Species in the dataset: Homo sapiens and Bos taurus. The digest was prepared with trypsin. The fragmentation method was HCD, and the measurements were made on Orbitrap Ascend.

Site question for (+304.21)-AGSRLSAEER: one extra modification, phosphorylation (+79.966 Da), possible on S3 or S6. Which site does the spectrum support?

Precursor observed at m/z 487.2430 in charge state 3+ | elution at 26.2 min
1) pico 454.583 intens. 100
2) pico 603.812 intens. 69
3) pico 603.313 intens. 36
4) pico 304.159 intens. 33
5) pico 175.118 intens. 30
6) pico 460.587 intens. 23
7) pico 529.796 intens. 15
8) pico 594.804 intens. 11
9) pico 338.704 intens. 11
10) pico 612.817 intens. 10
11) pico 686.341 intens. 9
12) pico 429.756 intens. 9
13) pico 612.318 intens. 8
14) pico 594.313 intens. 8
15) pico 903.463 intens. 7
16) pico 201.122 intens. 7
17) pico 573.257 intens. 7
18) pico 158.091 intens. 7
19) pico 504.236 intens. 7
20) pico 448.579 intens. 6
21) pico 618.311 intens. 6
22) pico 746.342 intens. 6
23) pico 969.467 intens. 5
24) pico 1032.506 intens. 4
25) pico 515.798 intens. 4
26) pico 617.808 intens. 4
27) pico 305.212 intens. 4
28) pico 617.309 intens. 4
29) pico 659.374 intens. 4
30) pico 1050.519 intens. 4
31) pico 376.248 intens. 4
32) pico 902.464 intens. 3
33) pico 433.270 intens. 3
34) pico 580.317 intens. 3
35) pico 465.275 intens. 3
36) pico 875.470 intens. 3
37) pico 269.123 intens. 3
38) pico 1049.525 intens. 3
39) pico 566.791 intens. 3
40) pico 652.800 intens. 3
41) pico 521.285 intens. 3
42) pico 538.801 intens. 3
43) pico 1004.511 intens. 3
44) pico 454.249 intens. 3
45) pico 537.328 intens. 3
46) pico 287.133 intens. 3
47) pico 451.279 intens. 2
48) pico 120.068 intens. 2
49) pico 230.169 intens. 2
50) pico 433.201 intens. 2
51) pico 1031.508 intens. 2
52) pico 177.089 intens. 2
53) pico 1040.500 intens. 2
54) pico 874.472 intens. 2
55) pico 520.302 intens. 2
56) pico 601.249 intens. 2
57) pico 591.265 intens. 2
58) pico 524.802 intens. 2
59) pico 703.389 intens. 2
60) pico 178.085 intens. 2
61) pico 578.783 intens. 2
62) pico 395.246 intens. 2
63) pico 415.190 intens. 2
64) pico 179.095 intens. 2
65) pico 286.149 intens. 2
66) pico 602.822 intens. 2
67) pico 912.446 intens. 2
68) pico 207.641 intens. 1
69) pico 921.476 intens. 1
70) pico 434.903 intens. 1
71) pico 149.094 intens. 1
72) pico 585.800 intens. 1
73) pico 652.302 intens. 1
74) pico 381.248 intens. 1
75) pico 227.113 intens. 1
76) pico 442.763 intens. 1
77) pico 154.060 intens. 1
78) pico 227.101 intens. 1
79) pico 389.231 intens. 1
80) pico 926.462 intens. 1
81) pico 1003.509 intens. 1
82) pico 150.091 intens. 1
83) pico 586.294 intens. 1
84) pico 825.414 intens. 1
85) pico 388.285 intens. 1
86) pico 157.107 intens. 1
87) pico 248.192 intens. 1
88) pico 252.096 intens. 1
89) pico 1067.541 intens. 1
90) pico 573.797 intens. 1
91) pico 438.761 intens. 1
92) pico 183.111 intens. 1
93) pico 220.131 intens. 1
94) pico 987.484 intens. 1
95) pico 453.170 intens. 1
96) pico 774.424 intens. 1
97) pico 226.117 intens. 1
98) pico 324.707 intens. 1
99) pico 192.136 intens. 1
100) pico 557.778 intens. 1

b4^2 at 338.704, b5^2 at 395.246 and b3 at 520.302: consistent with S6, not with S3. The position is S6, as in (+304.21)-AGSRLS(+79.97)AEER.

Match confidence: 99%
Identified fragments:
y1-H2O 157.11
y1-NH3 158.09
y1 175.12
y2-H2O 286.15
y2-NH3 287.13
y2 304.16
tag ion 305.21
b4^2 338.70
b1 376.25
b5^2 395.25
y3-H2O 415.19
b6-H3PO4^2 429.76
y3 433.20
b2 433.27
parent-H3PO4^3 454.58
b7-H3PO4^2 465.28
y4 504.24
b3 520.30
b8-H3PO4^2 529.80
y5-H3PO4 573.26
b8^2 578.78
b9-H3PO4^2 594.31
b4-NH3 659.37
y6-H3PO4 686.34